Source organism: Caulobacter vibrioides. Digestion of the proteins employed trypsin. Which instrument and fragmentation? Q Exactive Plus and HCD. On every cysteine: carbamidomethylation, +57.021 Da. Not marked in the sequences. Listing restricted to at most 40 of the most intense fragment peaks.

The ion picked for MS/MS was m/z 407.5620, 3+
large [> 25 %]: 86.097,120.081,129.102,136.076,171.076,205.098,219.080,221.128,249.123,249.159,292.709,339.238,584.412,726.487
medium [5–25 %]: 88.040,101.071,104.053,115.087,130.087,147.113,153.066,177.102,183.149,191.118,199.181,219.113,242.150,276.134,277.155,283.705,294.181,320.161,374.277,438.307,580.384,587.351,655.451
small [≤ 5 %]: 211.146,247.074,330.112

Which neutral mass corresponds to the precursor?
That works out to 1219.664 Da: (m/z − 1.00728) × 3.

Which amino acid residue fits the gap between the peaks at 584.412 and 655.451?
The spacing comes out at 71.039. That corresponds to alanine (A), residue mass 71.037.

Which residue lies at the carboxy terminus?
Lysine (K)

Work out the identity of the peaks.
y1+	147.113
y3+	374.277
y5+	584.412
y5++	292.709
y6+	655.451
y7+	726.487
b2+	247.074
y1-H2O+	129.102
y1-NH3+	130.087
b3-H2O+	330.112
a1+	88.040
a2+	219.080
int(TFA)	320.161
int(PLK)	339.238
int(PLKV)	438.307
immonium L/I	86.097
immonium M	104.053
immonium F	120.081

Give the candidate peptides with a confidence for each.
DMTFAAPLKVK (0.99)

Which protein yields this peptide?
DNA-directed RNA polymerase subunit beta (rpoB, B8GZW7), residues 93 to 103.